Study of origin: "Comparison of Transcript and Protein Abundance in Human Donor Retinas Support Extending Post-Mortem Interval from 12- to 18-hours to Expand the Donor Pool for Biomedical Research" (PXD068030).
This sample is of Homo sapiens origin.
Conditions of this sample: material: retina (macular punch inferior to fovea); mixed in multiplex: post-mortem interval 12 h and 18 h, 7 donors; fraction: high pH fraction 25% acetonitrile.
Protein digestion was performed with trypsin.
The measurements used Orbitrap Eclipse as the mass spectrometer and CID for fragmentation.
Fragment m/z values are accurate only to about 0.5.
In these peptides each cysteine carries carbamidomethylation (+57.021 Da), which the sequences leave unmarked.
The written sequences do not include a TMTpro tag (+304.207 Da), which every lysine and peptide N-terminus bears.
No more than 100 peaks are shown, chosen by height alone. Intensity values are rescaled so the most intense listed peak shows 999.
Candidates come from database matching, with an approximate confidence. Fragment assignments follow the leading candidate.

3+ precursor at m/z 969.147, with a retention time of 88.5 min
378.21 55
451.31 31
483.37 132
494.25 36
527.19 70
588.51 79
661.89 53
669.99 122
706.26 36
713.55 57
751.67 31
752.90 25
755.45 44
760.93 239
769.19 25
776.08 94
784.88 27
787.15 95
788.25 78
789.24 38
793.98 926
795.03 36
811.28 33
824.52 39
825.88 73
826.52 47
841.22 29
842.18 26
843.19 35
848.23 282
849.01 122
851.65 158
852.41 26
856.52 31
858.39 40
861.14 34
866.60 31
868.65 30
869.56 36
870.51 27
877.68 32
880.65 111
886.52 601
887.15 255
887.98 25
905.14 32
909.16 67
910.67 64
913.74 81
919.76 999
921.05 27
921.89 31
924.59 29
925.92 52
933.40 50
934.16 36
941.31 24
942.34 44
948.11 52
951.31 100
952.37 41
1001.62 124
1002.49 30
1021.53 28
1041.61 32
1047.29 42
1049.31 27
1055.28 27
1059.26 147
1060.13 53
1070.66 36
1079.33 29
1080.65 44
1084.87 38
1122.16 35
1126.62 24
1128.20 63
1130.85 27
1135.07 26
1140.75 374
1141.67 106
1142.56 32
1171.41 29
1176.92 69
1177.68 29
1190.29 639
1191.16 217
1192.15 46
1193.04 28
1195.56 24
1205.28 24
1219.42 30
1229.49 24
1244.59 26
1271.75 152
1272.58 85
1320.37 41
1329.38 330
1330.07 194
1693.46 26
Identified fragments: {"483.37": "b3++", "527.19": "y4+", "669.99": "b6++", "787.15": "b8++", "851.65": "b9++", "909.16": "b10++", "1001.62": "b12++", "1059.26": "b13++", "1140.75": "b14++", "1190.29": "b15++", "1271.75": "b16++", "1329.38": "b17++"}
Candidates, best first:
1. NNKPLYSFEDNADYVYDVM	0.99
Modifications: only the fixed ones; Intensity explained: 25%; Backbone bonds with an ion: 11 of 18; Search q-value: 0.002; Species: Homo sapiens; Observed mass: 2904.419 Da; Cleavage: one end was not made by the enzyme